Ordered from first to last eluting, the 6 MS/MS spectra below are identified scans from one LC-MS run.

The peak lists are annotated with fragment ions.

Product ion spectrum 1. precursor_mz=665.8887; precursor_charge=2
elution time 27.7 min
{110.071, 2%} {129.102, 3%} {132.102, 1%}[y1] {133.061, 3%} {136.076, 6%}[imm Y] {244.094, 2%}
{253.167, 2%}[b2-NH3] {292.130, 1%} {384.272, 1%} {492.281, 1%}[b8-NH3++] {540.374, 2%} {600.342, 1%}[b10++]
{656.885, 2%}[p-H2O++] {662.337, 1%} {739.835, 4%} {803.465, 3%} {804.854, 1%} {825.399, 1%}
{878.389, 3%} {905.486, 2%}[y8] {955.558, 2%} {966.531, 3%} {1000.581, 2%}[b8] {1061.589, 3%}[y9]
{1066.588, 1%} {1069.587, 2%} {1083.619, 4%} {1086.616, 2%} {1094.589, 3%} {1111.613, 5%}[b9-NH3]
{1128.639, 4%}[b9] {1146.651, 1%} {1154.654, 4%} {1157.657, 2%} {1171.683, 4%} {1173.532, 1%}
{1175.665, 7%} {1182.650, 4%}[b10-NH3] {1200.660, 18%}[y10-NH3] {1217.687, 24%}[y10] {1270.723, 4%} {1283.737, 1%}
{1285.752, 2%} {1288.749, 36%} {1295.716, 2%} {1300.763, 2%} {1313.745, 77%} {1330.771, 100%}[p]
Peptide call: IRRRPSAYQAL (prob. 99%)
Calculated monoisotopic mass: 1329.7630 Da
Protein: Macrosialin (CD68, P34810)
Measured neutral mass: 1329.763 Da

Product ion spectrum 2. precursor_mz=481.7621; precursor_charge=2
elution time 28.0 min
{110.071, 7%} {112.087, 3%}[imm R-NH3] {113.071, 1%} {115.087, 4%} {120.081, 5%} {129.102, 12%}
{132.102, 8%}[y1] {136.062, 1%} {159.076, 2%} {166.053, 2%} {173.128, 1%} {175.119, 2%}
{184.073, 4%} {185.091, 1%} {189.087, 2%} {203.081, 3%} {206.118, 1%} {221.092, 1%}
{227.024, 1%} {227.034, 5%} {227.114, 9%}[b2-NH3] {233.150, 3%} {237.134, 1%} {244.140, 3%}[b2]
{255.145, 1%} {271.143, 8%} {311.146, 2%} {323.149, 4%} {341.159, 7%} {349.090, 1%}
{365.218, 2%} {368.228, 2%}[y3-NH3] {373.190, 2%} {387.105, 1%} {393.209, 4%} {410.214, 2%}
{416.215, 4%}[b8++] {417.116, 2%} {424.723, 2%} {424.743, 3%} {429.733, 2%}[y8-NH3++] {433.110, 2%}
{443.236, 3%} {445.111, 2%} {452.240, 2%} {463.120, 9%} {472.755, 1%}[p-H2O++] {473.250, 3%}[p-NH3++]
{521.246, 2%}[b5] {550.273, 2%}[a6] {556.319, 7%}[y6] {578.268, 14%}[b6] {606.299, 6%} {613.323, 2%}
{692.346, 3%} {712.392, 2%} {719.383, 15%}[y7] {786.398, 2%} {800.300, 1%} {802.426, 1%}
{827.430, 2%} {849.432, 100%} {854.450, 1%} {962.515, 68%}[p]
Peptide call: SRYGGGPRL (prob. 99%)
Calculated monoisotopic mass: 961.5094 Da
Protein: Ubiquitin carboxyl-terminal hydrolase 48 (USP48, Q86UV5)
Measured neutral mass: 961.510 Da

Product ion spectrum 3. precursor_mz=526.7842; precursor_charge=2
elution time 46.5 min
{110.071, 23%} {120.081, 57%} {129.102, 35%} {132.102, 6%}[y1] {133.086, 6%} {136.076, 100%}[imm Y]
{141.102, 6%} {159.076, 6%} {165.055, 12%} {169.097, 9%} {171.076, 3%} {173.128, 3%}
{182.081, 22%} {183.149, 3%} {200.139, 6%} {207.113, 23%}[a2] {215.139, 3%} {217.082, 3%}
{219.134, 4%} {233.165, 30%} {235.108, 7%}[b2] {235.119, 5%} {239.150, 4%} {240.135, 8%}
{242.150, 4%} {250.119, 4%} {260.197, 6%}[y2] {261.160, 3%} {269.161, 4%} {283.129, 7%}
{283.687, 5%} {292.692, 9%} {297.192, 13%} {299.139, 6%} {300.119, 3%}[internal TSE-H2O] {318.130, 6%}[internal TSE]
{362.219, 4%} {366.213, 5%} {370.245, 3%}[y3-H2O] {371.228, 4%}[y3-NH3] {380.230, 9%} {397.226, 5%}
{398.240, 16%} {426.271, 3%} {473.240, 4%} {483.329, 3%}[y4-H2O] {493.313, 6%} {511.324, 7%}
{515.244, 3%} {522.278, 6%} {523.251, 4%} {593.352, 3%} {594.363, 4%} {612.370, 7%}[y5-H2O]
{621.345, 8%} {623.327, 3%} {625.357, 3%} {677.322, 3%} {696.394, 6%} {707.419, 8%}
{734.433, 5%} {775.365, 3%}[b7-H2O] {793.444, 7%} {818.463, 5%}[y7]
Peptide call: AYTSELQKL (prob. 90%)
Calculated monoisotopic mass: 1051.5550 Da
Protein: Rhotekin-2 (RTKN2, Q8IZC4)
Measured neutral mass: 1051.554 Da

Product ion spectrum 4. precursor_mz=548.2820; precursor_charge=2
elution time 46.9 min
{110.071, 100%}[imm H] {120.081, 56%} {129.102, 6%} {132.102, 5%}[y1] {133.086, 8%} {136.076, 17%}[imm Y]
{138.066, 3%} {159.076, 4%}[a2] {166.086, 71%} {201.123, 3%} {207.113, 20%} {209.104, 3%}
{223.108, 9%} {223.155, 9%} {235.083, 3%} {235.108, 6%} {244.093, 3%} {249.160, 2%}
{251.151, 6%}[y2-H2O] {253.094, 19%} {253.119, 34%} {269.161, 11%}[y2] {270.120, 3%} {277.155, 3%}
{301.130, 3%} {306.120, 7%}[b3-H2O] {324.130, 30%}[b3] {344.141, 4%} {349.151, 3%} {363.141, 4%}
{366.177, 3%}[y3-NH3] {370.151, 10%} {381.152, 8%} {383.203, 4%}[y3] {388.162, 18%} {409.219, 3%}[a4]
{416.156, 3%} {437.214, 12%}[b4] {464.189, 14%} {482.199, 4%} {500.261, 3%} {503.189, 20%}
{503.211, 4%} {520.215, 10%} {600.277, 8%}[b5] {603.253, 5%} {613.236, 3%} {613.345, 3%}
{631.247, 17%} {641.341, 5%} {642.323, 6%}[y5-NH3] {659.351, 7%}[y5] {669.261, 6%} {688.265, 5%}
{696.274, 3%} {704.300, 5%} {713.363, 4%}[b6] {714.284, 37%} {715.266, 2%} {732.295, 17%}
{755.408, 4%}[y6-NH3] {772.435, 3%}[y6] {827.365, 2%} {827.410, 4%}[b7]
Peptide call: DAHIYLNHI (prob. 98%)
Calculated monoisotopic mass: 1094.5509 Da
Protein: Thymidylate synthase (TYMS, P04818)
Measured neutral mass: 1094.549 Da

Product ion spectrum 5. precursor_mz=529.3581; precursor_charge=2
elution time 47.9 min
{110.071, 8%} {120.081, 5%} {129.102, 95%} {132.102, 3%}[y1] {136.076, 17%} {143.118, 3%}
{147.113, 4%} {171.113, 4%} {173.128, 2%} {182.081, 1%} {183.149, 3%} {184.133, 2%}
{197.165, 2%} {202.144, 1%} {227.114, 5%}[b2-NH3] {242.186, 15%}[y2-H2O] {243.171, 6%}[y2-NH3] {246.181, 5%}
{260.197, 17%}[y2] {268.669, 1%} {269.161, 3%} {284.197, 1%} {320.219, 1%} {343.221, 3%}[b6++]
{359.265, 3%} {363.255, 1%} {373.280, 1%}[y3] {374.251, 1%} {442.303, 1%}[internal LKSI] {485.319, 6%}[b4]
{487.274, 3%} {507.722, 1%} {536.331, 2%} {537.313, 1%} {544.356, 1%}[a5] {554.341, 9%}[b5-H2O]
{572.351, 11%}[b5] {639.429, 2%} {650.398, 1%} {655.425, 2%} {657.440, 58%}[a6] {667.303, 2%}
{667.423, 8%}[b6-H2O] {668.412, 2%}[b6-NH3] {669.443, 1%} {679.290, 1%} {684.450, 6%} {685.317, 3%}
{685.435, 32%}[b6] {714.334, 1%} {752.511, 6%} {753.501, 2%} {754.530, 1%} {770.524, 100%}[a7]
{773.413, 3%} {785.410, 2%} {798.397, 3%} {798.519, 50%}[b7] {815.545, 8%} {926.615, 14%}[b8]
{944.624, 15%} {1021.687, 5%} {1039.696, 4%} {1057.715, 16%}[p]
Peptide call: SRLKSILKL (prob. 99%)
Calculated monoisotopic mass: 1056.7019 Da
Protein: Protein LLP homolog (LLPH, Q9BRT6)
Measured neutral mass: 1056.702 Da

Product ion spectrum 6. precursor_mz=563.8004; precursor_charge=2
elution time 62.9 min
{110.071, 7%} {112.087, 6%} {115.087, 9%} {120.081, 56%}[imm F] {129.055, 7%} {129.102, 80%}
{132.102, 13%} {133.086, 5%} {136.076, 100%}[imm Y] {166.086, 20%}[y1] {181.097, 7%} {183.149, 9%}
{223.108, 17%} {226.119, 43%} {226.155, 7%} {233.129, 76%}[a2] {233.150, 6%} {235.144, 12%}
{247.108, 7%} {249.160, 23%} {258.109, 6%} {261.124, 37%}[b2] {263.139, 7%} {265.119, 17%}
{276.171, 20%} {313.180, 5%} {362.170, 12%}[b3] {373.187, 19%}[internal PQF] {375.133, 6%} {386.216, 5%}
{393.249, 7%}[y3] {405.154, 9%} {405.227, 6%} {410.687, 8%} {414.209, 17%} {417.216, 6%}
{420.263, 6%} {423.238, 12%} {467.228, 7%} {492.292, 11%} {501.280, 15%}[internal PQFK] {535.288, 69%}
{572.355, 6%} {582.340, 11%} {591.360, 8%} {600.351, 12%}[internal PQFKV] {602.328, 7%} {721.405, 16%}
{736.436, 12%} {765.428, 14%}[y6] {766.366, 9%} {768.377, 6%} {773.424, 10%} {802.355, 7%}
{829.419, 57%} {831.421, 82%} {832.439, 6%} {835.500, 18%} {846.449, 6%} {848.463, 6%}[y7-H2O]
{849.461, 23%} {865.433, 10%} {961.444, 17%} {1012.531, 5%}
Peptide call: PYTPQFKVF (prob. 90%)
Calculated monoisotopic mass: 1125.5859 Da
Protein: NFAT activation molecule 1 (NFAM1, Q8NET5)
Measured neutral mass: 1125.586 Da

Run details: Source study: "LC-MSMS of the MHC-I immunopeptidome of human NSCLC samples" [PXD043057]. Sample source (organism): Homo sapiens. Conditions of this sample: material: lung tumor tissue; clinical group: non-small cell lung carcinoma; extract: MHC class I immunoprecipitation (W6/32), eluted peptides. Was there a digestion step? No, the peptides were measured without protease treatment. Acquisition instrument: orbitrap.